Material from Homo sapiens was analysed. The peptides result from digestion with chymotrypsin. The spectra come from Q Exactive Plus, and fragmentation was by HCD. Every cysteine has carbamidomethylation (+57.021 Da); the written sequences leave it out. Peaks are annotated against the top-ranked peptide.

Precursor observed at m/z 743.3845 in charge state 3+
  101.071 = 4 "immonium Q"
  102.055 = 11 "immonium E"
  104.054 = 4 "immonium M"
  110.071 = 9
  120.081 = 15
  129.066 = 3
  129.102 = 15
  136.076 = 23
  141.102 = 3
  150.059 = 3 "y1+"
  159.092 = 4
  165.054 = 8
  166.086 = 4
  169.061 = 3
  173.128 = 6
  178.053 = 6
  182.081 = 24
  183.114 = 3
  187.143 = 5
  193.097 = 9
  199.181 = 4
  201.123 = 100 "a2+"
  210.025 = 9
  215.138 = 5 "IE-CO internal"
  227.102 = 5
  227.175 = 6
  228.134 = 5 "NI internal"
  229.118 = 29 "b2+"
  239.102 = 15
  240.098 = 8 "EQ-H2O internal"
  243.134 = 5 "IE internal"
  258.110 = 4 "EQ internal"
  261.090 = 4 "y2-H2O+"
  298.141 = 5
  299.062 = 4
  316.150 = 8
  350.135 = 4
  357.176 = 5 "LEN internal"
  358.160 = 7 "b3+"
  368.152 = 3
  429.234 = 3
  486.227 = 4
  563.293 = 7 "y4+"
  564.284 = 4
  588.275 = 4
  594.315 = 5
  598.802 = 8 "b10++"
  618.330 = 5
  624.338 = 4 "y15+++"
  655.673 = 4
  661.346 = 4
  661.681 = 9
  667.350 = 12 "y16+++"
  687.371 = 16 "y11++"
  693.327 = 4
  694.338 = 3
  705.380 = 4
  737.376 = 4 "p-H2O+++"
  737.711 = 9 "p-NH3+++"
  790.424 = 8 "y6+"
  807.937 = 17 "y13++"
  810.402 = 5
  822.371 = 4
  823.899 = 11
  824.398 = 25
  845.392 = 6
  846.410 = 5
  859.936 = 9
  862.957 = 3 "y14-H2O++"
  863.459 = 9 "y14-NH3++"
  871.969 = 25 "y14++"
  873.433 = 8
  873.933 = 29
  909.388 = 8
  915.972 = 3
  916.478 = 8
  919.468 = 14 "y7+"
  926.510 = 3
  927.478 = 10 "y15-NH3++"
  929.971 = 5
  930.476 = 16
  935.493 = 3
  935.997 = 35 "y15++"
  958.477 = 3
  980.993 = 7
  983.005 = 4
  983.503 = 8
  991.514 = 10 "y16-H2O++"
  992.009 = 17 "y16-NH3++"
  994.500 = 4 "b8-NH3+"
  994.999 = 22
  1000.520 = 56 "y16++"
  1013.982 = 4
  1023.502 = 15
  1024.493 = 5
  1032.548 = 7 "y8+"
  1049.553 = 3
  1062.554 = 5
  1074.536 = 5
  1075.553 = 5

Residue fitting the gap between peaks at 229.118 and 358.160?
The gap equals 129.042 and corresponds to glutamate (E), which has a residue mass of 129.043.

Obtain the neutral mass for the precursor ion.
Take the m/z, subtract 1.00728, multiply what remains by 3, and you get 2227.132 Da.

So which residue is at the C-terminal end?
The residue is methionine (M).

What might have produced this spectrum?
DIEQQQIRNALENIRKEM
Match confidence: 0.99
Other possibilities: none in contention